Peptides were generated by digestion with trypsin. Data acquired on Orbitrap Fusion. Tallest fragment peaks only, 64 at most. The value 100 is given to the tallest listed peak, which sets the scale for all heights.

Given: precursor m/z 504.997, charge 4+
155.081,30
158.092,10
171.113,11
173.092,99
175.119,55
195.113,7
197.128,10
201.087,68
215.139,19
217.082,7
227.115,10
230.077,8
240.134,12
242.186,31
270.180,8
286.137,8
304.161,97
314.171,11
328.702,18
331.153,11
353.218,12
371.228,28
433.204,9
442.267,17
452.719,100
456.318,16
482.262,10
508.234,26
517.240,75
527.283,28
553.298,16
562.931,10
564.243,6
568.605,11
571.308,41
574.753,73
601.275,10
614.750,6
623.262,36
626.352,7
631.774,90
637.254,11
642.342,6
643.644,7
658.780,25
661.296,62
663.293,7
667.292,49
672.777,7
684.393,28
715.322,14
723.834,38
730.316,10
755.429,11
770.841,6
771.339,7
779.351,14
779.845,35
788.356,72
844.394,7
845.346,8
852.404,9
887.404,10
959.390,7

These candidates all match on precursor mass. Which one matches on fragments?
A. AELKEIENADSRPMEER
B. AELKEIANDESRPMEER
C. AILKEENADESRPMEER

B, namely AELKEIANDESRPMEER. b and y ions matched to peaks: 17 for A, 21 for B and 11 for C.

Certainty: 0.99
Marked peaks: 158.092 [y1-NH3], 173.092 [a2], 175.119 [y1], 201.087 [b2], 217.082 [int ES], 230.077 [int ND], 242.186 [int LK], 304.161 [y2], 314.171 [b3], 331.153 [y5++], 353.218 [int ELK-H2O], 371.228 [int ELK], 433.204 [y3], 442.267 [b4], 452.719 [y7++], 508.234 [y8-H2O++], 517.240 [y8++], 553.298 [b5-H2O], 564.243 [y4], 568.605 [y14+++], 571.308 [b5], 574.753 [y9++], 623.262 [y10-NH3++], 631.774 [y10++], 658.780 [y11-NH3++], 661.296 [y5], 667.292 [y11++], 684.393 [b6], 715.322 [y12-NH3++], 723.834 [y12++], 755.429 [b7], 779.351 [y13-H2O++], 779.845 [y13-NH3++], 788.356 [y13++], 852.404 [y14++], 887.404 [y7-NH3]